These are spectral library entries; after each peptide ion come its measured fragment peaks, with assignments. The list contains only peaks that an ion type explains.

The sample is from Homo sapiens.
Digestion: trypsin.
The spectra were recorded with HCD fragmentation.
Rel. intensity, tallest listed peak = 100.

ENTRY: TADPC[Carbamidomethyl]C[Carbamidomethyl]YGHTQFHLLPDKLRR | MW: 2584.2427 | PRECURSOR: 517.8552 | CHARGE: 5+
mass               relative abundance assignment
--------------------------------------------------------
101.071            16                 immonium Q
110.071            15                 immonium H
120.081            9                  immonium F
133.042            11                 immonium C(cam)
136.075            40                 immonium Y
145.097            100                a2+
173.091            43                 b2+
175.118            12                 y1+
286.702            43                 y4++
288.117            16                 b3+
392.741            18                 y6++
505.827            16                 y8++
573.324            14                 y14+++
574.357            10                 y9++
627.678            11                 y15+++
628.014            18                 y15+++ M+1
647.888            15                 y10++
681.022            21                 y16+++
687.413            12                 y5+
711.916            9                  y11++
734.366            22                 y17+++
762.435            15                 y12++
766.711            9                  y18+++
784.475            12                 y6+
END
Est. probability: 0.99

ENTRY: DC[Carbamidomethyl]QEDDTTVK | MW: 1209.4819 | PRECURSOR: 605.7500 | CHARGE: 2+
mass               relative abundance assignment
--------------------------------------------------------
101.071            36                 immonium Q
102.055            13                 immonium E
129.102            37                 y1-H2O+
130.086            35                 y1-NH3+
133.043            12                 immonium C(cam)
147.113            63                 y1+
246.181            29                 y2+
248.070            32                 a2+
258.109            10                 int(QE)
276.065            65                 b2+
289.096            8                  int(C[Carbamidomethyl]Q)
347.229            24                 y3+
404.123            11                 b3+
417.199            9                  int(DTTV)
448.277            37                 y4+
459.214            18                 y8-H2O++
563.304            35                 y5+
678.330            58                 y6+
789.364            24                 y7-H2O+
807.373            100                y7+
917.423            25                 y8-H2O+
918.406            84                 y8-NH3+
935.430            58                 y8+
END
Est. probability: 0.99